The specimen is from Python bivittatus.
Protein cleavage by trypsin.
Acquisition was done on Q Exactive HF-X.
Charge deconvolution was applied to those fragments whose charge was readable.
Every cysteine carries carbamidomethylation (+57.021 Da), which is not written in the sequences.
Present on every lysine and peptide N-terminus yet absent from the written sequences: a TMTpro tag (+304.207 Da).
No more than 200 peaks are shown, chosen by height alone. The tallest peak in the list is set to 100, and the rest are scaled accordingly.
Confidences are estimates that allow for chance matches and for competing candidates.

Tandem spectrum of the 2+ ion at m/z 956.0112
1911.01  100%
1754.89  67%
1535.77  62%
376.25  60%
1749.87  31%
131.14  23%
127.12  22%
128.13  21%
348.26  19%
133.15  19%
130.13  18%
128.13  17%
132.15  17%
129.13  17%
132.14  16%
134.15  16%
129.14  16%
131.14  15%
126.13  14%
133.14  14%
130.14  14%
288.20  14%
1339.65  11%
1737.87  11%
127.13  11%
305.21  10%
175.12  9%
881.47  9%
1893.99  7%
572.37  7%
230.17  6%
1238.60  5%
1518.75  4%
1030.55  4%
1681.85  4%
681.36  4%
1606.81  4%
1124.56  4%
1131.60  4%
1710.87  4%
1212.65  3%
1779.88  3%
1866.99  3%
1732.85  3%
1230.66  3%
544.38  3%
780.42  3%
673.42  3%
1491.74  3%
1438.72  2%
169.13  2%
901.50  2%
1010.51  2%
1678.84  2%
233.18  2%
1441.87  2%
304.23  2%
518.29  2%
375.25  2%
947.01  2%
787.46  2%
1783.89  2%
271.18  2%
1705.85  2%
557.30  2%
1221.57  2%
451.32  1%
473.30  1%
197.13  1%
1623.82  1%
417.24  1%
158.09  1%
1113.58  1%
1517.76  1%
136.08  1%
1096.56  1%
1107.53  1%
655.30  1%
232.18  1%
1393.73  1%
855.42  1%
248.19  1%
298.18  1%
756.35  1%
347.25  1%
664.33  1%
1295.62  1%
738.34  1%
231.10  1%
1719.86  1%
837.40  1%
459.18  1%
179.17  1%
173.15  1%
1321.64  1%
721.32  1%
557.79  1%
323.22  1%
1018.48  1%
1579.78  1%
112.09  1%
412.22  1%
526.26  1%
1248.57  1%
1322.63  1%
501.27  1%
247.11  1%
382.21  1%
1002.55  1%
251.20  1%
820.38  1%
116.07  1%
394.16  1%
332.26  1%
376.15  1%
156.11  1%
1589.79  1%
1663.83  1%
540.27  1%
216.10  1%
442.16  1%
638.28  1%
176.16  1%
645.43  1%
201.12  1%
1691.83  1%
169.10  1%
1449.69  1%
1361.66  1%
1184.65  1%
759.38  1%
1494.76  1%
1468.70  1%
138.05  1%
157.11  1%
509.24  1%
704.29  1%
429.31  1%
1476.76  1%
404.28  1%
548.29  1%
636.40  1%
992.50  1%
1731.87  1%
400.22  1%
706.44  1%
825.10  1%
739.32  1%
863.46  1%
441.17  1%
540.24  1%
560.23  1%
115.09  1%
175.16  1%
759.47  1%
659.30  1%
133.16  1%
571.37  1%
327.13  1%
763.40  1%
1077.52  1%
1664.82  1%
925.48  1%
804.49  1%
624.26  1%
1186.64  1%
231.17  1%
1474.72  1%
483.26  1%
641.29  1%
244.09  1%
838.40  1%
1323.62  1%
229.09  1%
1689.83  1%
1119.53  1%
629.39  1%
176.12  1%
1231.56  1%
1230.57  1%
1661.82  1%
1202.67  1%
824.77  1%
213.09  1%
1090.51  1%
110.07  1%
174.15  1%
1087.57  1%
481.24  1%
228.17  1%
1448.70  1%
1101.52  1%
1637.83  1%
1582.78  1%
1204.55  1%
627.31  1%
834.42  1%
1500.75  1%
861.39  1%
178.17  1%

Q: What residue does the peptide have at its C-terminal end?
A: The residue is arginine (R).

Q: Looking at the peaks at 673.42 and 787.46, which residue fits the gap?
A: Gap of 114.04 observed, consistent with residue mass 114.04 for asparagine (N).

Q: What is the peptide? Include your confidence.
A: APVTNNETVYTEIR
How sure: 99%
Alternative assignments: none

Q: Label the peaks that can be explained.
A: R-NH3 immonium (112.09) | reporter (126.13) | reporter (127.12) | reporter (127.13) | reporter (128.13) | reporter (128.13) | reporter (129.13) | reporter (129.14) | reporter (130.13) | reporter (130.14) | reporter (131.14) | reporter (131.14) | reporter (132.14) | reporter (132.15) | reporter (133.14) | reporter (133.15) | reporter (133.16) | reporter (134.15) | Y immonium (136.08) | y1-H2O (157.11) | y1-NH3 (158.09) | internal PV-CO (169.13) | y1 (175.12) | y1 13C (176.12) | internal PV (197.13) | internal VT (201.12) | internal ET-H2O (213.09) | internal TN (216.10) | internal NN (229.09) | internal ET (231.10) | internal NE (244.09) | y2-NH3 (271.18) | y2 (288.20) | internal PVT (298.18) | intact tag (305.21) | a1 (348.26) | internal YTE-H2O (376.15) | b1 (376.25) | internal YTE (394.16) | y3-NH3 (400.22) | internal PVTN (412.22) | y3 (417.24) | internal TNNE (459.18) | b2 (473.30) | y4-NH3 (501.27) | y4 (518.29) | internal PVTNN (526.26) | a3 (544.38) | b3 (572.37) | a4 (645.43) | internal PVTNNE (655.30) | y5-NH3 (664.33) | b4 (673.42) | y5 (681.36) | y13-H2O²⁺ (759.38) | a5 (759.47) | y6-NH3 (763.40) | y6 (780.42) | b5 (787.46) | y7-H2O (863.46) | y7 (881.47) | b6 (901.50) | prec-H2O²⁺ (947.01) | y8-H2O (992.50) | a7 (1002.55) | y8 (1010.51) | b7 (1030.55) | y9-NH3 (1107.53) | b8-H2O (1113.58) | y9 (1124.56) | b8 (1131.60) | a9 (1202.67) | b9-H2O (1212.65) | y10-NH3 (1221.57) | b9 (1230.66) | y10 (1238.60) | y11-H2O (1321.64) | y11-NH3 (1322.63) | y11 (1339.65) | b10 (1393.73) | y12 (1438.72) | b11-H2O (1476.76) | b11 (1494.76) | y13-H2O (1517.76) | y13-NH3 (1518.75) | y13 (1535.77) | b12 (1623.82) | prec (1911.01)

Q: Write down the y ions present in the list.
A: y1, y2, y3, y4, y5, y6, y7, y8, y9, y10, y11, y12 and y13.

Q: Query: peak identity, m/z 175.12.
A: The ion y1 accounts for m/z 175.12: the last residue (R), charge 1+.